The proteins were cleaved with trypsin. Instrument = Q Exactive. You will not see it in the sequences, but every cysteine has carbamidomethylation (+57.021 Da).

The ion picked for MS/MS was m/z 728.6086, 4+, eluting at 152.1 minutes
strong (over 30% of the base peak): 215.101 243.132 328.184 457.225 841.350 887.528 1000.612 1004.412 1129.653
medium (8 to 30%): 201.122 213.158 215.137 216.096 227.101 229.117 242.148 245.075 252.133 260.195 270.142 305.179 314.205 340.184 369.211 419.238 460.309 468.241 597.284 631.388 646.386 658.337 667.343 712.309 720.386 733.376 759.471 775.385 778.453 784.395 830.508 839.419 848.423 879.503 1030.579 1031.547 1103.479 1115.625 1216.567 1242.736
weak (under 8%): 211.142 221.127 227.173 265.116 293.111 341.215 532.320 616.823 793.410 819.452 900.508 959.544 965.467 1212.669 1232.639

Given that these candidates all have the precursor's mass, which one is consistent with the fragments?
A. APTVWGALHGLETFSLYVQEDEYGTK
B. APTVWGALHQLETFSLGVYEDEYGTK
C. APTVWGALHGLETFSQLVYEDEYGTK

APTVWGALHGLETFSQLVYEDEYGTK, choice C. Matched ions (b and y): 12 for A, 10 for B and 15 for C.

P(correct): 99%
Identified fragments:
242.148 → a3+
252.133 → b3-H2O+
270.142 → b3+
305.179 → y3+
341.215 → a4+
369.211 → b4+
468.241 → y4+
597.284 → y5+
616.823 → b12++
658.337 → b13-H2O++
667.343 → b13++
712.309 → y6+
775.385 → b15-H2O++
784.395 → b15++
839.419 → b16-H2O++
841.350 → y7+
848.423 → b16++
1004.412 → y8+
1103.479 → y9+
1216.567 → y10+
1232.639 → b12+